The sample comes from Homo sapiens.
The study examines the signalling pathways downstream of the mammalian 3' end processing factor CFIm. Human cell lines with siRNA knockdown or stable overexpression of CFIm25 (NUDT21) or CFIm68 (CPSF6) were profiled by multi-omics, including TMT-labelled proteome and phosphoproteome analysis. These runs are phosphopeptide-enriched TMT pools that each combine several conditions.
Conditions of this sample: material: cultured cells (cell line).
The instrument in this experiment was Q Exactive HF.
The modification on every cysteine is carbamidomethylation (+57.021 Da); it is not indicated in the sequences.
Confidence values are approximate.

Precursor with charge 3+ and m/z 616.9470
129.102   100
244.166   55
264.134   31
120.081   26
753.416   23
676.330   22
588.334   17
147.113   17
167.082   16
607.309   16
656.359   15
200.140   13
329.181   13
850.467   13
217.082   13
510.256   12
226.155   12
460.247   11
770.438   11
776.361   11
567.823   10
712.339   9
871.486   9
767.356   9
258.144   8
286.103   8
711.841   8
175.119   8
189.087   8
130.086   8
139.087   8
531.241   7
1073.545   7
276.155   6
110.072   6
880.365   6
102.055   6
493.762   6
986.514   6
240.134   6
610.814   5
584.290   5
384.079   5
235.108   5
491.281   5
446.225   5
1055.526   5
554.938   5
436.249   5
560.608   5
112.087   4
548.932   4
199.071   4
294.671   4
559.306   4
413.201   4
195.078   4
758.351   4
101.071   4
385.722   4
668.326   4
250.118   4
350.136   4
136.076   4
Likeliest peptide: AKESDFSDTLS[Phospho]PSKEK
Assignment confidence: near certain, 98%
Not ruled out: none close
Modified residues: phosphorylation on S11
Calculated mass: 1847.8190 Da
Cleavages seen: 8 of 15
Order not shown by the fragments: A1-K2, S4-D5, F6-D8, T9-S11, S13-K14
Annotated peaks:
102.055: imm E
120.081: imm F
129.102: y1-H2O
130.086: y1-NH3
147.113: y1
200.140: b2
258.144: y2-H2O
276.155: y2
294.671: y5²⁺
329.181: b3
350.136: int(SDF)
385.722: y7-H3PO4²⁺
436.249: y8-H3PO4²⁺
491.281: y4
493.762: y9-H3PO4²⁺
531.241: b5
584.290: p-H3PO4³⁺
588.334: y5
610.814: y11-H3PO4²⁺
668.326: y12-H3PO4²⁺
711.841: y13-H3PO4²⁺
712.339: y13-H3PO4²⁺+i
770.438: y7-H3PO4
776.361: y14-H3PO4²⁺
871.486: y8-H3PO4
880.365: b8
986.514: y9-H3PO4
1073.545: y10-H3PO4